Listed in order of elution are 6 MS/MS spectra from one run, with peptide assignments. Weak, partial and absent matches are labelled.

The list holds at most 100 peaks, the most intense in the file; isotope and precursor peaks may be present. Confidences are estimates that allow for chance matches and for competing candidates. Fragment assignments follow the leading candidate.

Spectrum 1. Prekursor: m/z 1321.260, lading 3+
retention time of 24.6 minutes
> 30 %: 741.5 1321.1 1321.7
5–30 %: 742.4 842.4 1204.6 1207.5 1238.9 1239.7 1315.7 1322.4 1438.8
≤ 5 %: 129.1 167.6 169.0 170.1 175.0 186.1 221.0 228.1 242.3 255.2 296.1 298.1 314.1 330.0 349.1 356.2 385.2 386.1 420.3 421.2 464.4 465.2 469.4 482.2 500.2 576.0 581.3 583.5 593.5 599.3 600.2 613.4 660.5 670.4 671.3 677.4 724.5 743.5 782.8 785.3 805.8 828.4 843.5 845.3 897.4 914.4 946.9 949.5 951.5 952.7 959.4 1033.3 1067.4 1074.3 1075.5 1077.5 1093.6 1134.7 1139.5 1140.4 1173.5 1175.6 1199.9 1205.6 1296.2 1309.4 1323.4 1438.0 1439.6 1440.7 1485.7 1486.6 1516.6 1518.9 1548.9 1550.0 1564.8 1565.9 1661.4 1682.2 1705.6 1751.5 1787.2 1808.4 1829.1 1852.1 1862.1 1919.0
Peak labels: 175.0 (y1), 599.3 (y5), 914.4 (y8), 785.3 (y14^2), 1199.9 (y21^2), 385.2 (b4), 1173.5 (b11), 255.2 (y2-17), 581.3 (y5-18), 897.4 (y8-17), 1438.8 (y13-17), 1077.5 (b29-18^3), 600.2 (y5+i), 1439.6 (y13-17+i)
Peptide: SLSPGEQTEDEMEEECEPEELLKTPSKDSLDPDPR isolated at M+2
Reliability: 60%
Close rivals: something else, 40%

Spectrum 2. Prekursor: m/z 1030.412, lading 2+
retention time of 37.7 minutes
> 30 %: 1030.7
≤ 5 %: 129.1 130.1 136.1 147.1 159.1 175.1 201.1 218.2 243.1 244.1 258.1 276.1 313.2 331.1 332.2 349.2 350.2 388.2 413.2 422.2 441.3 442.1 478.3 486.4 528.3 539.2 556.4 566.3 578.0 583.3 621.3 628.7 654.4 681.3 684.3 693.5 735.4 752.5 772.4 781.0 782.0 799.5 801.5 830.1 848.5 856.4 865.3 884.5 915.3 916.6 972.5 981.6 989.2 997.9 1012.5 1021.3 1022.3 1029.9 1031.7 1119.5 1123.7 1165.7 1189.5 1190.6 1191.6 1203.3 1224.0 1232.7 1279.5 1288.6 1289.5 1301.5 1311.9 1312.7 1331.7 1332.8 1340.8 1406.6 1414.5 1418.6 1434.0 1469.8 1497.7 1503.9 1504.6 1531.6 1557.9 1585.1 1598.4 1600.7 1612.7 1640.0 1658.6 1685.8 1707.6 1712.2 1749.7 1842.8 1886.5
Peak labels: 147.1 (y1), 422.2 (y3), 566.3 (y5), 681.3 (y6), 1022.3 (y9), 1189.5 (y10), 1288.6 (y11), 1504.6 (y13), 801.5 (y14^2), 830.1 (y15^2), 865.3 (y16^2), 159.1 (b2), 331.1 (b4), 556.4 (b7), 772.4 (b9), 129.1 (y1-18), 1190.6 (y11-98), 1406.6 (y13-98), 1503.9 (y14-98), 752.5 (y14-98^2), 781.0 (y15-98^2), 313.2 (b4-18), 441.3 (b6-18), 528.3 (a7), 981.6 (p-98^2), 1021.3 (p-18^2), 1191.6 (y11-98+i), 1289.5 (y11+i)
Peptide: SAGDAGPSEVS(+79.97)PEDDGSFQK
Reliability: 98%
Calculated mass: 2058.8055 Da
Matched intensity: 17%
Bond coverage: 12 of 19
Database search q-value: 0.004
Order not fixed by the main ion series: S1-A2, G3-D4, S8-E9, P12-D14, G16-S17, F18-Q19

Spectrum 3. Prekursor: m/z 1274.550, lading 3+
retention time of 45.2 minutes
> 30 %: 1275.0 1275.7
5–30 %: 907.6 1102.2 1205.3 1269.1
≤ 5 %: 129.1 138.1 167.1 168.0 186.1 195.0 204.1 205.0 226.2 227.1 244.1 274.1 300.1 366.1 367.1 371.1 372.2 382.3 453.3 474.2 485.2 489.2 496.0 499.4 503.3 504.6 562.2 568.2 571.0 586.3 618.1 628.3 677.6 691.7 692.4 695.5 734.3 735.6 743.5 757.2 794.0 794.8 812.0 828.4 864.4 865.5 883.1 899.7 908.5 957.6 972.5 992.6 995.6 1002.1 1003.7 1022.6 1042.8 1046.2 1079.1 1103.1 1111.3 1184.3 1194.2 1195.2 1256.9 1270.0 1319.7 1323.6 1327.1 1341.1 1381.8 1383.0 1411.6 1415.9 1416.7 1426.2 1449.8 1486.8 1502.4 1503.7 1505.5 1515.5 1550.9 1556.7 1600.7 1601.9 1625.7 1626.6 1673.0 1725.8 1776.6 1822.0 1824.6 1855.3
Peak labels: 907.6 (y8), 1381.8 (y12), 691.7 (y12^2), 1079.1 (y19^2), 1194.2 (y21^2), 371.1 (b4), 186.1 (b4^2), 499.4 (b5), 586.3 (b6), 864.4 (b8), 992.6 (b9), 1319.7 (b12), 1102.2 (y29-18^3), 568.2 (b6-18), 908.5 (y8+i)
Peptide: AAIDKSYDKPMVDDDDEGMETLEEDTEESSRSGR isolated at M+1
Reliability: 90%
Calculated mass: 3819.6211 Da
Matched intensity: 12%
Bond coverage: 10 of 33
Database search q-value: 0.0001
Order not fixed by the main ion series: A1-D4, Y7-D8, P10-V12, D16-L22, E23-T26, E27-R34

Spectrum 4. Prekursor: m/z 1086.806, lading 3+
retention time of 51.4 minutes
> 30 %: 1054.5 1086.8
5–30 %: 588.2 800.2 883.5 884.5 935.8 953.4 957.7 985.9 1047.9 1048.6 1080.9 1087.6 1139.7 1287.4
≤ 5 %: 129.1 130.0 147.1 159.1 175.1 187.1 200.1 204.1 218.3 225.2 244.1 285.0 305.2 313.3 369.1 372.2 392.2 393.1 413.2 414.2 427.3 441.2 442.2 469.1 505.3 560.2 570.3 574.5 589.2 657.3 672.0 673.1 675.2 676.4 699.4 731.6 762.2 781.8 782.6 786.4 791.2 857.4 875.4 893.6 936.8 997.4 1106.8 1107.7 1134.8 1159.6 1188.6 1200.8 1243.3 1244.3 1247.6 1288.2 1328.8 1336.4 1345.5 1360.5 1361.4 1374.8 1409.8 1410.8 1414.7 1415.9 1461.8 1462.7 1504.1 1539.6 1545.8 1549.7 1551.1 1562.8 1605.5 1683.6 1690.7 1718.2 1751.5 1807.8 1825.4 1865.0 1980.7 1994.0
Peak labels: 392.2 (y4), 505.3 (y5), 699.4 (y7), 883.5 (y9), 1159.6 (y11), 1374.8 (y13), 800.2 (y15^2), 857.4 (y16^2), 957.7 (y18^2), 1336.4 (y25^2), 441.2 (b4), 588.2 (b5), 675.2 (b6), 762.2 (b7), 129.1 (y1-18), 1134.8 (y22-98^2), 1287.4 (y25-98^2), 875.4 (b8-18), 1247.6 (b12-98), 1562.8 (b15-98), 1139.7 (b21-98^2), 1328.8 (b25-98^2), 413.2 (a4), 560.2 (a5), 1054.5 (p-98^3), 1080.9 (p-18^3), 393.1 (y4+i), 442.2 (b4+i), 589.2 (b5+i), 676.4 (b6+i), 884.5 (y9+i)
Peptide: TSDHFSSMGS(+79.97)IDSLDHSSQLYPSGHLSSAK
Reliability: 75%
Close rivals: TSDHFSS(+79.97)MGSIDSLDHSSQLYPSGHLSSAK, 15%
The peaks do not settle the modification site.

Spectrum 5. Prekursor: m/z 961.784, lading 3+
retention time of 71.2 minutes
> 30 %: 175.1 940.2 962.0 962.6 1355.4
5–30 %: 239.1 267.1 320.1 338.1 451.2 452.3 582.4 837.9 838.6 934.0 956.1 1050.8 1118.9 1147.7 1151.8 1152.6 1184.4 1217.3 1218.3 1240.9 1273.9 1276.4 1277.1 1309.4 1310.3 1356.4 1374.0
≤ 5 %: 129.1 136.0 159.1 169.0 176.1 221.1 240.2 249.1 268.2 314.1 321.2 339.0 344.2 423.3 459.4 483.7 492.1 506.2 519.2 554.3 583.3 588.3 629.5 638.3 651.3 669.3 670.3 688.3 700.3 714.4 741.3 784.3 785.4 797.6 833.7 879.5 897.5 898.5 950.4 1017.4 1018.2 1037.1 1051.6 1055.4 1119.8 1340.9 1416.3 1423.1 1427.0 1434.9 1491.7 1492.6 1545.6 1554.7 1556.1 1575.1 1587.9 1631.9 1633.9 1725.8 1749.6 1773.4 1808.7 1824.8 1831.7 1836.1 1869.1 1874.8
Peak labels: -
Peptide: not identified

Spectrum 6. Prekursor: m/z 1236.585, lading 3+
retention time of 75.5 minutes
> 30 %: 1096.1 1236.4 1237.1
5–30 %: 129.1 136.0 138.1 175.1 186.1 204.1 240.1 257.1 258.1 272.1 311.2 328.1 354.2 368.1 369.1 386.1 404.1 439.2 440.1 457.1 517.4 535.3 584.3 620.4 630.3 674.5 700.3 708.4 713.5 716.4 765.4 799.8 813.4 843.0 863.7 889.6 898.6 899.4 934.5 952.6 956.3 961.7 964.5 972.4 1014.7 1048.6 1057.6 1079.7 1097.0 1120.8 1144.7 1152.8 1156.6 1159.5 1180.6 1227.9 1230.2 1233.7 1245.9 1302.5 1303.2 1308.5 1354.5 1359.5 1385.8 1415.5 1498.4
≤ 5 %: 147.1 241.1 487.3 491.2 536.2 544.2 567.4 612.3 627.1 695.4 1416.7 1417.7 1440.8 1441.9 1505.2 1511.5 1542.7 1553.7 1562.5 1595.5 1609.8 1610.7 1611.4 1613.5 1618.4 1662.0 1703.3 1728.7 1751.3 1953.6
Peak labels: 175.1 (y1), 952.6 (y8), 1415.5 (y11), 708.4 (y11^2), 843.0 (y14^2), 964.5 (y16^2), 1014.7 (y17^2), 1152.8 (y19^2), 1245.9 (y21^2), 1303.2 (y22^2), 1359.5 (y23^2), 1498.4 (y25^2), 1562.5 (y26^2), 1662.0 (y28^2), 258.1 (b2), 386.1 (b3), 457.1 (b4), 713.5 (b6), 240.1 (b2-18), 368.1 (b3-18), 439.2 (b4-18), 695.4 (b6-18), 972.4 (b8-18), 136.0 (imm(Y)), 1416.7 (y11+i)
Peptide: EQQAQQNYLNSVIYTN(+0.98)QPTAHYYLQFNTSSR
Reliability: 40%
Close rivals: EQQAQQNYLNSVIYTNQ(+0.98)PTAHYYLQFNTSSR, 35%; EQQAQQNYLN(+0.98)SVIYTNQPTAHYYLQFNTSSR, 20%
The peaks do not settle the modification site.

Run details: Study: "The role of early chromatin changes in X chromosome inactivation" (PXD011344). The analysed material came from Mus musculus. Nuclear extracts, anti-FLAG M2 magnetic bead IP, on-bead trypsin/LysC digestion, C18 StageTip desalting; nano-LC on 50 cm C18 column, 100 min gradient, Orbitrap Fusion with HCD fragmentation and ion trap MS2; label-free quantification. Sample details: strain: TX1072 female embryonic stem cell line or derived clone; material: embryonic stem cell nuclear extract; extract: anti-FLAG immunoprecipitation, on-bead digest. Digested with trypsin. Tandem mass spectra were obtained on Orbitrap Fusion by means of HCD fragmentation. The fragment scans are low resolution (about ±0.5 m/z).